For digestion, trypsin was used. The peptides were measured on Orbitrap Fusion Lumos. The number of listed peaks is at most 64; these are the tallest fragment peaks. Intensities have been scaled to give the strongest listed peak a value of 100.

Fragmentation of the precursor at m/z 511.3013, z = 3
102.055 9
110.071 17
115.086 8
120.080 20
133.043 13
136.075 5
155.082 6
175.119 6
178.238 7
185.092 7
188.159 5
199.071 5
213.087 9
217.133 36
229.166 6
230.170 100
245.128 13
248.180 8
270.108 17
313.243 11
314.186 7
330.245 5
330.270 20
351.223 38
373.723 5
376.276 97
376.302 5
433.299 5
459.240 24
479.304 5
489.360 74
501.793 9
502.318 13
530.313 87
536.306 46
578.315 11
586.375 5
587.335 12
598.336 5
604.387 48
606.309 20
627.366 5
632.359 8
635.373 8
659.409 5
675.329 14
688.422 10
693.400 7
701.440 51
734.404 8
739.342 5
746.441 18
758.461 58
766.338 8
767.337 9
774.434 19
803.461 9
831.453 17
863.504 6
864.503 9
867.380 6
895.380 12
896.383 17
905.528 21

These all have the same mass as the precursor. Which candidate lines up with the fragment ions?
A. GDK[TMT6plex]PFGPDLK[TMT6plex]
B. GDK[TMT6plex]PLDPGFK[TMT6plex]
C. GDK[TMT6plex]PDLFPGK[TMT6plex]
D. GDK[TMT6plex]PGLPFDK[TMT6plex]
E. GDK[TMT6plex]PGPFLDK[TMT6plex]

A (GDK[TMT6plex]PFGPDLK[TMT6plex]). Matched ions (b and y): 13 for A, 6 for B, 7 for C, 6 for D and 7 for E.

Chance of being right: 99%
Peaks accounted for: 120.08 = Imm-F | 155.08 = int. GP | 185.09 = int. PD-28 | 213.09 = int. PD | 217.13 = int. PF-28 | 230.17 = tag ion | 245.13 = int. PF | 270.11 = int. GPD | 314.19 = b4^2 | 351.22 = y4^2 | 376.28 = y1 | 489.36 = y2 | 501.79 = y7^2 | 502.32 = a3 | 530.31 = b3 | 586.38 = y3-18 | 604.39 = y3 | 627.37 = b4 | 659.41 = int. K[TMT6plex]PFG | 701.44 = y4 | 746.44 = a5 | 758.46 = y5 | 774.43 = b5 | 803.46 = a6 | 831.45 = b6 | 905.53 = y6